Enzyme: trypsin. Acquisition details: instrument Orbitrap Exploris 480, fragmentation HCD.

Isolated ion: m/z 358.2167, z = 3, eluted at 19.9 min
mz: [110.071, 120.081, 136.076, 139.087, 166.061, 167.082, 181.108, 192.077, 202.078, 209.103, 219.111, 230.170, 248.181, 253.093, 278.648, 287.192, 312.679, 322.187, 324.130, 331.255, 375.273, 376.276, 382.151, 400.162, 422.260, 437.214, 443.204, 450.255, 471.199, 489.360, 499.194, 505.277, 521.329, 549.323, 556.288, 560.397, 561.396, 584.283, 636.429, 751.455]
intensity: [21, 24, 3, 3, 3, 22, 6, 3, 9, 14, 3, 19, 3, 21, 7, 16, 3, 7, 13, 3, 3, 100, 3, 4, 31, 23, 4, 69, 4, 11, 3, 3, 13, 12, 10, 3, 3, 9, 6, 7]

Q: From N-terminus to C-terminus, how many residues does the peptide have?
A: 7 amino acid residues.

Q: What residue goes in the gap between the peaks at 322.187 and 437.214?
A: A gap of 115.027 fits aspartate (D), residue mass 115.027.

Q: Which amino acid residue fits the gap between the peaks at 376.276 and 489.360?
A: Between the peaks lies a gap of 113.084, matching leucine or isoleucine (L/I), for which the residue mass is 113.084.

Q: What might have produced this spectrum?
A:
- LAHDFIK(tmt) (prob. 0.95)

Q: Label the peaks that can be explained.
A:
y1	376.276
y2	489.360
y3	636.429
y4	751.455
b3	322.187
b4	437.214
b4^2	219.111
b5	584.283
a5	556.288
int. AH-CO	181.108
int. AH	209.103
int. HD	253.093
int. AHD	324.130
int. HDF	400.162
int. AHDF	471.199
H immonium	110.071
F immonium	120.081
intact tag	230.170

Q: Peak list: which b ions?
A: b3, b4 and b5.

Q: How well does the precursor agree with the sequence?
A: theoretical_mz=358.2166; error=+0.3 ppm.

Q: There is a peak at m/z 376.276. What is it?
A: m/z 376.276 is assigned as y1, that is, the last residue (K), charge 1+.